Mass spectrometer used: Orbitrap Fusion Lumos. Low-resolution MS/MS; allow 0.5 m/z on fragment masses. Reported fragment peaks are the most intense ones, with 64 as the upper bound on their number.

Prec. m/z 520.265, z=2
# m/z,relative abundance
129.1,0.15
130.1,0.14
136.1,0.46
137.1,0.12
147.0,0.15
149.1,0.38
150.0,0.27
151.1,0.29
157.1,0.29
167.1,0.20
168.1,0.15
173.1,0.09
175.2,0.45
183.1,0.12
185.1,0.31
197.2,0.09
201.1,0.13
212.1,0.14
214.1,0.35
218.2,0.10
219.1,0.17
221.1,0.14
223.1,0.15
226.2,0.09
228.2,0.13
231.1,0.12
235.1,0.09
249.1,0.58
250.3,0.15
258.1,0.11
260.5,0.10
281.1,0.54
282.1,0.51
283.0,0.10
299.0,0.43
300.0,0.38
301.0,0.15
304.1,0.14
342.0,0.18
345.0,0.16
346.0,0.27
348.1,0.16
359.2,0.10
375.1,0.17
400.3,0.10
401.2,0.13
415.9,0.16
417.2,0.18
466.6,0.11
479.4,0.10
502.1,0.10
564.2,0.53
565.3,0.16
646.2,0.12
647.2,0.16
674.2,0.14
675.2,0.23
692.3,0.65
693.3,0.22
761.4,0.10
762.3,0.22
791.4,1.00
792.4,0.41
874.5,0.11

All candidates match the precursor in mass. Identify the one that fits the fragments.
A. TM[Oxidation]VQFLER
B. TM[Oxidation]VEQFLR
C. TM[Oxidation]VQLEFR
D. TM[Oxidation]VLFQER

The peptide is TM[Oxidation]VQFLER (A).

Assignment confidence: firm
Peak identities: y1 (175.2) | y2 (304.1) | y3 (417.2) | y4 (564.2) | y5 (692.3) | y6 (791.4) | b2 (249.1) | b3 (348.1) | y1-H2O (157.1) | b2-H2O (231.1) | a2 (221.1) | y4 isotope (565.3) | y5 isotope (693.3) | y6 isotope (792.4)